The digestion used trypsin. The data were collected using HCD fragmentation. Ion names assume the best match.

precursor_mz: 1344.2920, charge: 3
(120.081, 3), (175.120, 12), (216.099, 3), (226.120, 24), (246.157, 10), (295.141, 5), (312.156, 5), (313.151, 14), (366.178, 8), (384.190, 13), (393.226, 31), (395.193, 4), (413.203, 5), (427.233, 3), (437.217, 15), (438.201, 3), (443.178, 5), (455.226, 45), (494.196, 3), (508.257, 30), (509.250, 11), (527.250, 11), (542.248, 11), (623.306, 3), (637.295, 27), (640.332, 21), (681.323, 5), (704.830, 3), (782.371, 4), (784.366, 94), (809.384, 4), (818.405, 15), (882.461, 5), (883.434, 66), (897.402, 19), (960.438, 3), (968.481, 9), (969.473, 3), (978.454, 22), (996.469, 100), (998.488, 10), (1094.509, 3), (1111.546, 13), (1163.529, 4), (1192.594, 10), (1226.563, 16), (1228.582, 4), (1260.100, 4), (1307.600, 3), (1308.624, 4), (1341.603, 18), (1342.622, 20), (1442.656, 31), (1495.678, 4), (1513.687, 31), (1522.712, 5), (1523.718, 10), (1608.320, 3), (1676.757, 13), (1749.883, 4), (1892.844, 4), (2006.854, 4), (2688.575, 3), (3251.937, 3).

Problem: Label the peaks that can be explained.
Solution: 120.081 is immonium F, 175.120 is y1, 216.099 is int. QS, 226.120 is b2, 246.157 is y2, 295.141 is b3-H2O, 312.156 is int. DVP, 313.151 is b3, 366.178 is b4-H2O, 384.190 is b4, 393.226 is y3, 413.203 is int. TDVP, 427.233 is a5, 437.217 is b5-H2O, 438.201 is b5-NH3, 443.178 is int. PETD, 455.226 is b5, 508.257 is y4, 527.250 is int. PVDTN, 542.248 is int. PETDV, 637.295 is y5, 640.332 is int. PVDTNL, 681.323 is b7, 782.371 is b8, 784.366 is y6, 883.434 is y7, 897.402 is b9, 978.454 is b10-H2O, 996.469 is b10, 1094.509 is y9-NH3, 1111.546 is y9, 1192.594 is b12, 1226.563 is y10, 1341.603 is y11, 1442.656 is y12, 1495.678 is y13-H2O, 1513.687 is y13, 1522.712 is b15, 1676.757 is y14, 2006.854 is y17

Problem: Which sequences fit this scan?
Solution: PQSAAPETDVPVDTNLIEFDTNYATDDDIVFEDFAR (0.99)